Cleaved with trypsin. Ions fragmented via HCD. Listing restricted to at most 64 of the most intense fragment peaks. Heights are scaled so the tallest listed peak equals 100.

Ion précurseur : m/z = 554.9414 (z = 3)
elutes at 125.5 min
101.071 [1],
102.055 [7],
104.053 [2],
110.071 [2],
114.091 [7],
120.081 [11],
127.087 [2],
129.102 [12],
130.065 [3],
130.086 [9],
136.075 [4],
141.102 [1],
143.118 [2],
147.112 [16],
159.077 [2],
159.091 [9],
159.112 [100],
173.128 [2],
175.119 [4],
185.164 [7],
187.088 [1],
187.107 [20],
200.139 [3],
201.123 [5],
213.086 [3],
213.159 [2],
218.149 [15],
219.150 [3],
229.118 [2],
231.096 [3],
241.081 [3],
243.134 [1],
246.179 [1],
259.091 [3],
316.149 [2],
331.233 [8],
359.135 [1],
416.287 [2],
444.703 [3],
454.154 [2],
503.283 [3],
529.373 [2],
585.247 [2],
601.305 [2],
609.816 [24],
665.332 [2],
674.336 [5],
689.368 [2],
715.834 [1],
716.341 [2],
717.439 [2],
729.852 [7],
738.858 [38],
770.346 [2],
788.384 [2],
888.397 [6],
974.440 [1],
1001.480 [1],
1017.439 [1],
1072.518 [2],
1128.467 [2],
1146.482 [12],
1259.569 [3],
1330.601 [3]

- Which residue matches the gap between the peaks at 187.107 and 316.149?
  The separation is 129.042, consistent with glutamate (E) at residue mass 129.043.

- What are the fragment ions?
  y1 +K (147.112), y2 +A (218.149), y3 +I (331.233), y5 +GD (503.283), y10(2+) (609.816), y11(2+) +E (674.336), y12(2+) +E (738.858), y13(2+) +V (788.384), b2 +SV (187.107), b3 +E (316.149), y1-18 (129.102), y1-17 (130.086), y2-18 (200.139), y2-17 (201.123), y10-17(2+) (601.305), y11-18(2+) (665.332), y12-18(2+) (729.852), a2 (159.112), int. VE (229.118), int. EE-28 (231.096), int. EE-18 (241.081), int. EE (259.091), int. WGD (359.135), immonium E (102.055), immonium F (120.081), immonium W (159.091)

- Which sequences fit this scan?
  SVEEPREFWGDIAK, firm, 99%

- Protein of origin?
  Acetyl-coenzyme A synthetase, cytoplasmic (ACSS2, Q9NR19), residues 54 to 67.

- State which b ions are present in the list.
  b2 and b3.

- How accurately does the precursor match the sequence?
  The calculated value is m/z 554.9423, and the resulting error is -1.5 ppm.